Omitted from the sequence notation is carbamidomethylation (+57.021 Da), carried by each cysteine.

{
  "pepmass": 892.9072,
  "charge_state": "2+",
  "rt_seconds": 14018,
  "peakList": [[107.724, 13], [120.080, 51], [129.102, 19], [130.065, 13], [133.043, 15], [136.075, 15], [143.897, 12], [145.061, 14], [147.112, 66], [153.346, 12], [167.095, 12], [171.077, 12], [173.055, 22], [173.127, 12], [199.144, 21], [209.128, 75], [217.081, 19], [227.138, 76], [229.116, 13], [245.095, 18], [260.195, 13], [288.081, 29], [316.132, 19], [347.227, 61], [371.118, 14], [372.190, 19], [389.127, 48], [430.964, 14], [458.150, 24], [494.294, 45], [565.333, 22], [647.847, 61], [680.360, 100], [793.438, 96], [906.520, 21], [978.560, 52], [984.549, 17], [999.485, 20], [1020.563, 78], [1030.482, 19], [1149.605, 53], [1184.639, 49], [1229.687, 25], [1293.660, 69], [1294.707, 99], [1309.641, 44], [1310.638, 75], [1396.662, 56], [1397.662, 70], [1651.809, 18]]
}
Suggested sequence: GDDTSCENLLDAFSIK
Match confidence: 99%
Calculated monoisotopic mass: 1783.7934 Da | Source protein: Nesprin-2 (SYNE2, Q8WXH0) | Protein's organism: Homo sapiens
Matched peaks: imm. F at 120.080, y1-H2O at 129.102, imm. C(cam) at 133.043, a2 at 145.061, y1 at 147.112, b2 at 173.055, DT internal at 217.081, LD internal at 229.116, y2 at 260.195, b3 at 288.081, y3 at 347.227, b4-H2O at 371.118, b4 at 389.127, b5-H2O at 458.150, y4 at 494.294, y5 at 565.333, y6 at 680.360, y7 at 793.438, y8 at 906.520, y9 at 1020.563, y10 at 1149.605, y11 at 1309.641, y12 at 1396.662, y12 isotope at 1397.662

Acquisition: Origin (species): Homo sapiens. Recorded for this sample: fraction: 07. Digestion: trypsin. Frag. method: HCD.